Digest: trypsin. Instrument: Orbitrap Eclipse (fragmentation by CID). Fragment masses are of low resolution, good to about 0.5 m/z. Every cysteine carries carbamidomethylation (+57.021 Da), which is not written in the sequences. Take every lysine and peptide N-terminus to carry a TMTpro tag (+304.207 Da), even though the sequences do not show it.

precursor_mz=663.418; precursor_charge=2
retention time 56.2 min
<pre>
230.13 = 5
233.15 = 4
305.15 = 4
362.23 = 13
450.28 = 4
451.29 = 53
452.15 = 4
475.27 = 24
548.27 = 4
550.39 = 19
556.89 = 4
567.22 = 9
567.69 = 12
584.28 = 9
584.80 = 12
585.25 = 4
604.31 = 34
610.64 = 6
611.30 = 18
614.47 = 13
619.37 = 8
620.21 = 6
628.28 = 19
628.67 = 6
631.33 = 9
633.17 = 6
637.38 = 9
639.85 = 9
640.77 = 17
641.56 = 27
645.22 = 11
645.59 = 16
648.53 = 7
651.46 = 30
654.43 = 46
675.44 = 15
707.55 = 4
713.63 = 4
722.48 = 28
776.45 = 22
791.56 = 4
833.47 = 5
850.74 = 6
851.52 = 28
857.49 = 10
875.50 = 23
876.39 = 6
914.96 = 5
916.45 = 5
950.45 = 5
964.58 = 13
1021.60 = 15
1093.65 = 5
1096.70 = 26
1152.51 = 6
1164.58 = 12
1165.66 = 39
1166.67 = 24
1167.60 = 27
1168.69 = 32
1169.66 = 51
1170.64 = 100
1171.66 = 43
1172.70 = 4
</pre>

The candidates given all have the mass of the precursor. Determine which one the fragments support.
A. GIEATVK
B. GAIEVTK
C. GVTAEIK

Answer: A

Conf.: very high
Peaks accounted for: [(451.29, "y1"), (654.43, "prec-H2O²⁺"), (604.31, "b3"), (651.46, "y3"), (722.48, "y4"), (851.52, "y5"), (475.27, "b2"), (875.50, "b6"), (776.45, "b5"), (550.39, "y2"), (675.44, "b4"), (964.58, "y6"), (362.23, "b1"), (857.49, "b6-H2O"), (876.39, "b6 iso1"), (833.47, "y5-H2O"), (452.15, "y1 iso1")]